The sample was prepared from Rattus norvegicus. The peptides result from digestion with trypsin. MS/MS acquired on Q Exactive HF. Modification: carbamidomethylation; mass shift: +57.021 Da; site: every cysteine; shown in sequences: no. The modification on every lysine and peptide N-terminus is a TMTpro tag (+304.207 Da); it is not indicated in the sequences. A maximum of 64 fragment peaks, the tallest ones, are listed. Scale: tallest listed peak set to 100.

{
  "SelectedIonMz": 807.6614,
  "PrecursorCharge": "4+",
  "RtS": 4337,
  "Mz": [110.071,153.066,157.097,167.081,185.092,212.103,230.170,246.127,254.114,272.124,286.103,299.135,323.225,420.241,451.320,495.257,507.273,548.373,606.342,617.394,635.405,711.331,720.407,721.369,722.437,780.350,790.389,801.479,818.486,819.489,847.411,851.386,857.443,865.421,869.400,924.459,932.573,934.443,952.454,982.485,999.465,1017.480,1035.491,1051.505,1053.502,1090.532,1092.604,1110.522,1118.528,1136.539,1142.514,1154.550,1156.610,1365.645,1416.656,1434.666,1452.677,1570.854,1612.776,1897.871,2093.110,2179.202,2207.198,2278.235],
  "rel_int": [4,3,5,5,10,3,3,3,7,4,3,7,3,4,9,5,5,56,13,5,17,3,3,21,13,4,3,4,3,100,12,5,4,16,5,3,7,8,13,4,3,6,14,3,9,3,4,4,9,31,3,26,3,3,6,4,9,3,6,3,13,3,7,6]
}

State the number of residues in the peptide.
Length: 26 residues.

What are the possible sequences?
{"DSVDSGSTTPNSPVSESALCIPSSPK": "high, 99%"}

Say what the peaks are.
internal SP-CO	157.10
internal SP-H2O	167.08
internal SP	185.09
internal PN	212.10
internal PSS-H2O	254.11
internal PSS	272.12
internal PNS	299.14
b1	420.24
y1	451.32
internal PNSPV	495.26
b2	507.27
y2	548.37
b3	606.34
y3-H2O	617.39
y3	635.41
b4	721.37
y4	722.44
b5-H2O	790.39
y5-H2O	801.48
y5	819.49
b6-H2O	847.41
b6	865.42
a7	924.46
y6	932.57
b7-H2O	934.44
b7	952.45
b8-H2O	1035.49
b8	1053.50
y7	1092.60
b9-H2O	1136.54
b9	1154.55
b11	1365.65
b12-H2O	1434.67
b12	1452.68

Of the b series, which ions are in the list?
b1, b2, b3, b4, b6, b7, b8, b9, b11 and b12.